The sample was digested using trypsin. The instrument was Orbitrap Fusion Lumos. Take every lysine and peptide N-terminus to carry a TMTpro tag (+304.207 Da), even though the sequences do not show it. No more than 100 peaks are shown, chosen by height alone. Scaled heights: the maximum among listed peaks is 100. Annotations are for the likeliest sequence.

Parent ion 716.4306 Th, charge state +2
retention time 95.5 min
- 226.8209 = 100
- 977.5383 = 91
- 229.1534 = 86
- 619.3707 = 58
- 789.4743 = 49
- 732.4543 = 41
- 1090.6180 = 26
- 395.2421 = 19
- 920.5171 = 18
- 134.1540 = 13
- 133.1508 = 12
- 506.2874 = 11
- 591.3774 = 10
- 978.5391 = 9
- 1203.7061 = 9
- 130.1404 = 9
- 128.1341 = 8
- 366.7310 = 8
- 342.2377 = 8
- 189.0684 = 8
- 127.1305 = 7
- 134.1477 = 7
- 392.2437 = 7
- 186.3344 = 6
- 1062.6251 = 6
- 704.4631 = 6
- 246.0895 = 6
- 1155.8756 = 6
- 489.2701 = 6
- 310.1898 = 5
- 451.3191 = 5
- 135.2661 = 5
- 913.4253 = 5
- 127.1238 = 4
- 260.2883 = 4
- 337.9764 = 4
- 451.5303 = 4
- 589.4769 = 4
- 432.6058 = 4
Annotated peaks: y2 +PL = 229.1534; y3 +L = 342.2377; b1 +S = 392.2437; b2 +N = 506.2874; b3 +L = 619.3707; b4 +I = 732.4543; b5 +G = 789.4743; b6 +M = 920.5171; b7 +G = 977.5383; b8 +I = 1090.6180; b9 +L = 1203.7061; a3 = 591.3774; a4 = 704.4631; a8 = 1062.6251; internal GM = 189.0684; internal GMG = 246.0895; tag reporter = 127.1238; tag reporter = 127.1305; tag reporter = 128.1341; tag reporter = 130.1404; tag reporter = 133.1508; tag reporter = 134.1477; tag reporter = 134.1540; b7 13C = 978.5391
Best candidate: SNLIGMGILPL - firm, 99%
Mods: only the fixed ones
Formula: C59[13C]7H115N13[15N]2O17S
Precursor error: -1.8 ppm
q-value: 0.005
Measured neutral mass: 1430.847 Da
Termini: one end was not made by the enzyme